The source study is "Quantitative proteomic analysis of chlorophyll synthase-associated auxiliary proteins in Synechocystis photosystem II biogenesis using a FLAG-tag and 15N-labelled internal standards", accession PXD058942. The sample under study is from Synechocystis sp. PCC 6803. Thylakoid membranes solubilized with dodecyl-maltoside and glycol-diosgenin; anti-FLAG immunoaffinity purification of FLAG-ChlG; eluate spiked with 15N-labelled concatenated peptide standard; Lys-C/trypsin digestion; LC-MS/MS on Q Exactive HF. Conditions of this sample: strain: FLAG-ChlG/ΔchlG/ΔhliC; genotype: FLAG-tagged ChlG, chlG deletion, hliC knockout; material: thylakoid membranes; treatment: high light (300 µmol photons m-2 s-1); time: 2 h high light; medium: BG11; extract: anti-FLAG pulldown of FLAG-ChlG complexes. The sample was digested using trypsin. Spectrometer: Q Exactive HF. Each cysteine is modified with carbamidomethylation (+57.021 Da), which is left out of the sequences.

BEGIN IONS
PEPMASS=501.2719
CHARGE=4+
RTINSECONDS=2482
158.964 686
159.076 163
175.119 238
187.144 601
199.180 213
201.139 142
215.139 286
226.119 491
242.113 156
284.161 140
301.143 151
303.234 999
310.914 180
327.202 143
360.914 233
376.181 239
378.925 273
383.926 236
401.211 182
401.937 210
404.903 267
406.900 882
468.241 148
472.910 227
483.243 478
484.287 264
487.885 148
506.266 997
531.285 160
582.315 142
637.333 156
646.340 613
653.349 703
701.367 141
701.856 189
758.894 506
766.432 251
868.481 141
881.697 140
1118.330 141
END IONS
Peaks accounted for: 175.119 y1, 483.243 y4, 582.315 y5, 653.349 y6, 766.432 y7, 531.285 y10^2+, 646.340 y12^2+, 758.894 y14^2+, 506.266 y14^3+, 159.076 b2, 637.333 y12-H2O^2+, 701.367 y13-H2O^2+, 701.856 y13-NH3^2+, 242.113 b3-H2O
Candidate sequences:
  ASTILPQMVGHTIAVHNGR	0.99
Chemical formula: C86H144N28O25S | Theoretical neutral mass: 2001.0578 Da | Precursor error: +0.3 ppm | Protein match: Small ribosomal subunit protein uS19 (rpsS, P73316) | Protein positions: 37-55